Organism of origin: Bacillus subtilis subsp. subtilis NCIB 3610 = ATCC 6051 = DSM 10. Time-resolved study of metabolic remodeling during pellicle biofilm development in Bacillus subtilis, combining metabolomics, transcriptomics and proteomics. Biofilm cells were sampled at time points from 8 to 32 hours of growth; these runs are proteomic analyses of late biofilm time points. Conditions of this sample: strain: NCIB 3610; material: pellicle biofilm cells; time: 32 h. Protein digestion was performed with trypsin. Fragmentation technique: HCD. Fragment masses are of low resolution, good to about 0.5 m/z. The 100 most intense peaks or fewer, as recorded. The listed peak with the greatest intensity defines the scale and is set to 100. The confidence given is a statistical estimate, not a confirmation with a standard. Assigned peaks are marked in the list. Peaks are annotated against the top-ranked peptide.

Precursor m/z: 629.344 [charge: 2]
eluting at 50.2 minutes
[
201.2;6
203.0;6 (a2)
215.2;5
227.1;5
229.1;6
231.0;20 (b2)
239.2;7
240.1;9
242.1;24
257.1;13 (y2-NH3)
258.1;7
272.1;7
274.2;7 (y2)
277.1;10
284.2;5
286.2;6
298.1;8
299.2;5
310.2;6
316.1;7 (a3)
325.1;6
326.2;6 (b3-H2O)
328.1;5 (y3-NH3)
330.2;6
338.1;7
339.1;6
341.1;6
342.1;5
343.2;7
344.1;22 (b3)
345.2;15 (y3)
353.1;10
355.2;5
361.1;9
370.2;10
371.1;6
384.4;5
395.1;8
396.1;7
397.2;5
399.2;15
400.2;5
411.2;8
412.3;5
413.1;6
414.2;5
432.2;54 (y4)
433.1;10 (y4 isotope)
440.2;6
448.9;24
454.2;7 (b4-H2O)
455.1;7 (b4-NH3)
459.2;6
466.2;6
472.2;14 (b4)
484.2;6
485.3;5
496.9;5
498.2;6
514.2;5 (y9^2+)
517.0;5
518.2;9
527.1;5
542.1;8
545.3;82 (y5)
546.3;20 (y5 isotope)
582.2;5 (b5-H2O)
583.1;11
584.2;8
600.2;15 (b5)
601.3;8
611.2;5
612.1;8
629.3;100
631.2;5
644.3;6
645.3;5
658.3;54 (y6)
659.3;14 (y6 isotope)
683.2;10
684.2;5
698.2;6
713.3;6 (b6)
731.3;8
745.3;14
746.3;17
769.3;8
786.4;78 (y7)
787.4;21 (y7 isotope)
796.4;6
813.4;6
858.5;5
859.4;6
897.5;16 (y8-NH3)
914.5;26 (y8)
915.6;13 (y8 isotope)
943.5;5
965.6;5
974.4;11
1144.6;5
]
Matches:
1) DDLQQIISAVR (99%)
Mods: none
Chemical formula: C53H92N16O19
Calculated mass: 1256.6725 Da
Share of listed intensity explained: 47%
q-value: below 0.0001
Protein match: Nucleotide-binding protein BSU11020 (yitK, O06746)
Position in protein: 139-149
Precursor neutral mass: 1256.673 Da
Order not shown by the fragments: V10-R11